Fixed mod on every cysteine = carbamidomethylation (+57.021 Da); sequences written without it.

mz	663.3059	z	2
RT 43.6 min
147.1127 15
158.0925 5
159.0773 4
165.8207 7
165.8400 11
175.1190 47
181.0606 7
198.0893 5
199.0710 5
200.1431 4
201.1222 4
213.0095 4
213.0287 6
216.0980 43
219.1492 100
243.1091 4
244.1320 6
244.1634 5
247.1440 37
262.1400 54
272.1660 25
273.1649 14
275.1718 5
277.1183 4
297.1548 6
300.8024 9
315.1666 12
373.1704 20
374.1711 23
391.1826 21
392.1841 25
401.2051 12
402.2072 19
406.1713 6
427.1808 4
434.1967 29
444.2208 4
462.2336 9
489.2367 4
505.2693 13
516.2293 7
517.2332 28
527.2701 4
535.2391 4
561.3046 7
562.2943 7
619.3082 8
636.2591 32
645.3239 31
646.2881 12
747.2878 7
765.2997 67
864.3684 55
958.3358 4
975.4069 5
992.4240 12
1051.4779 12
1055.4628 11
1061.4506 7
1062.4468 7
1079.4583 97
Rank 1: FVSQVESDSGDR [90%]
Modified residues: none
Chemical formula: C54H84N16O23
Calculated mass: 1324.5895 Da
Precursor mass error: +5.8 ppm
Explained intensity: 55%
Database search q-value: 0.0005
Species: Rattus norvegicus
Order not fixed by the main ion series: F1-V2, S7-D8, S9-D11
Peak identities: 158.0925 = y1-NH3, 175.1190 = y1, 216.0980 = internal SQ, 219.1492 = a2, 247.1440 = b2, 297.1548 = internal VSQ-H2O, 315.1666 = internal VSQ, 434.1967 = y4, 444.2208 = b4-H2O, 462.2336 = b4, 561.3046 = b5, 636.2591 = y6, 747.2878 = y7-H2O, 765.2997 = y7, 864.3684 = y8, 975.4069 = y9-NH3, 992.4240 = y9, 1061.4506 = y10-H2O, 1062.4468 = y10-H2O M+1, 1079.4583 = y10

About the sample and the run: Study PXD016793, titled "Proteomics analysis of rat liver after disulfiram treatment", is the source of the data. The sample analysed here came from Rattus norvegicus. Experimental condition: strain: Sprague-Dawley; material: liver; treatment: none (standard diet alone); dose: 0 mg/kg body weight; medium: standard diet; time: 12 weeks. Proteins were cut into peptides with trypsin. Instrument = Q Exactive; fragmentation = HCD.